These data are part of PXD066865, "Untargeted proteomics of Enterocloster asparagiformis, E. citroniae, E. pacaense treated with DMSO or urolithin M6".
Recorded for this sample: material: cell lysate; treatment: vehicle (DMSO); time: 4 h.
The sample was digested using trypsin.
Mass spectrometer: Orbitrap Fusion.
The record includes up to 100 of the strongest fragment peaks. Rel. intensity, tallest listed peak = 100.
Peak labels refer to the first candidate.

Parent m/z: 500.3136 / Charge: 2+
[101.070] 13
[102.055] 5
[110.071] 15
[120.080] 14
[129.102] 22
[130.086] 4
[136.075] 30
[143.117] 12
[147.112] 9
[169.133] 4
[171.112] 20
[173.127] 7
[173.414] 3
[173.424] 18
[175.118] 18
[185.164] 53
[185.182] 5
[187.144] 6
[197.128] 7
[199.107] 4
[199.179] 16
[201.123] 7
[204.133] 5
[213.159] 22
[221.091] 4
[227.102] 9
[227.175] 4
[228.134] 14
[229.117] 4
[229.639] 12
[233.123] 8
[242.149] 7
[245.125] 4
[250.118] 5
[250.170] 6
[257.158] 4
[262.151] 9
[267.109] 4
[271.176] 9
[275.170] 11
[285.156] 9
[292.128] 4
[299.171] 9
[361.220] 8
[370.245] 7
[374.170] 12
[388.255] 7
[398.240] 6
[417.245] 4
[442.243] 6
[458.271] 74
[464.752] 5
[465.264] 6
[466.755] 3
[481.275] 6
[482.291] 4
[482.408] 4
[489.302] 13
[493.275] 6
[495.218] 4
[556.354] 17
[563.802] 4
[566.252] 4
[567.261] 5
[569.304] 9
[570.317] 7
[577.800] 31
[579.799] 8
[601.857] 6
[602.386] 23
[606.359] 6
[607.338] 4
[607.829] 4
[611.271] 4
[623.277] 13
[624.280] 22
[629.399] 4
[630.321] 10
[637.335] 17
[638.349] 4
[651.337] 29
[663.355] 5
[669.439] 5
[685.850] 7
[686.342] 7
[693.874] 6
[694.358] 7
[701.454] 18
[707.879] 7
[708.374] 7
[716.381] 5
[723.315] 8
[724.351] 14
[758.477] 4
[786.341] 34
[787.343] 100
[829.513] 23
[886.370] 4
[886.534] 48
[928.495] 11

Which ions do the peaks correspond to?
147.112: y1 +K, 204.133: y2 +G, 275.170: y3 +A, 388.255: y4 +I, 489.302: y5 +T, 602.386: y6 +L, 701.454: y7 +V, 829.513: y9 +GA, 886.534: y10 +G, 171.112: b2 +IG, 228.134: b3 +G, 299.171: b4 +A, 398.240: b5 +V, 129.102: y1-H2O, 130.086: y1-NH3, 257.158: y3-H2O, 370.245: y4-H2O, 143.117: a2, 271.176: a4

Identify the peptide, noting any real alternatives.
IGGAVLTIAGK
Probability correct: 0.99
Probably co-isolated: LIEHINAHPEFIQPVSR/4 at m/z 500.77, with 175.118: y1, 227.175: b2, 262.151: y2, 361.220: y3, 458.271: y4, 493.275: b4, 606.359: b5, 928.495: b8